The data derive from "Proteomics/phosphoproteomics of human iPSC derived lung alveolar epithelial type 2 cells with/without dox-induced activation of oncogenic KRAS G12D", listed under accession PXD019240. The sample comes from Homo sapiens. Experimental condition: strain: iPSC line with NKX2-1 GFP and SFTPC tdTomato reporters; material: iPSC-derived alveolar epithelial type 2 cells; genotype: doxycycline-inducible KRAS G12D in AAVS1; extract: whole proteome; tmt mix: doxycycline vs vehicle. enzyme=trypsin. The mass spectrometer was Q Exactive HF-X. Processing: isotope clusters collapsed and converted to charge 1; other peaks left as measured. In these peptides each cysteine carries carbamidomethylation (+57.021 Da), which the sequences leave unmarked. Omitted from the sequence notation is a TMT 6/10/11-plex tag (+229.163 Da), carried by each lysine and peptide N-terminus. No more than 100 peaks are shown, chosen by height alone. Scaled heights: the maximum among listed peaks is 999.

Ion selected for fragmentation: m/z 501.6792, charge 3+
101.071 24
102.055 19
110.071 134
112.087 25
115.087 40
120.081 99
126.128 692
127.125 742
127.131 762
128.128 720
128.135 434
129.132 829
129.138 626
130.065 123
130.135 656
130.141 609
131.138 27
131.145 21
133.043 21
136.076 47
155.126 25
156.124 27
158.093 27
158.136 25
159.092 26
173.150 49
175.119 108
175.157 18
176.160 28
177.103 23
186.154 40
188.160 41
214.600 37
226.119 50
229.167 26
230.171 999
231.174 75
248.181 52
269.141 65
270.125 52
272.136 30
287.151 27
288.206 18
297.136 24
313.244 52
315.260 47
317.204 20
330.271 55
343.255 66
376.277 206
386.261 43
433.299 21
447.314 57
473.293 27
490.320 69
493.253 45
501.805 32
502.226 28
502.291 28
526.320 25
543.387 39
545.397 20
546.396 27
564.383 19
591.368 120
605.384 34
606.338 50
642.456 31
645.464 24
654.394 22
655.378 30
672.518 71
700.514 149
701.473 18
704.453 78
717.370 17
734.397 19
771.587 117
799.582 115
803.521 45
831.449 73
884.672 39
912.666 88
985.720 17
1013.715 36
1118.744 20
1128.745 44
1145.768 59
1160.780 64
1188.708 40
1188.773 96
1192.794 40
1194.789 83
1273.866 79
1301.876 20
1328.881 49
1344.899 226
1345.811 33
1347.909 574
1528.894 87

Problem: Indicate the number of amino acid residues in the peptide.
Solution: It has 7 residues.

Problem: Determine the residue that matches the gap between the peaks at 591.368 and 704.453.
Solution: Delta = 113.085; match: leucine or isoleucine (L/I) (residue mass 113.084).

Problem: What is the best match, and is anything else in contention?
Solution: LKVLTNK [confident, 99%]

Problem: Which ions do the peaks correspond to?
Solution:
126.13 → tag reporter
127.13 → tag reporter
127.13 → tag reporter
128.13 → tag reporter
128.14 → tag reporter
129.13 → tag reporter
129.14 → tag reporter
130.14 → tag reporter
130.14 → tag reporter
131.14 → tag reporter
131.15 → tag reporter
230.17 → intact tag
231.17 → intact tag M+1
315.26 → a1
343.26 → b1
376.28 → y1
473.29 → y2-NH3
490.32 → y2
564.38 → b6++
591.37 → y3
672.52 → a2
700.51 → b2
704.45 → y4
771.59 → a3
799.58 → b3
803.52 → y5
884.67 → a4
912.67 → b4
985.72 → a5
1013.72 → b5
1160.78 → y6

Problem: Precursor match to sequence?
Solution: The deviation from the calculated m/z of 501.6794 is -0.4 ppm.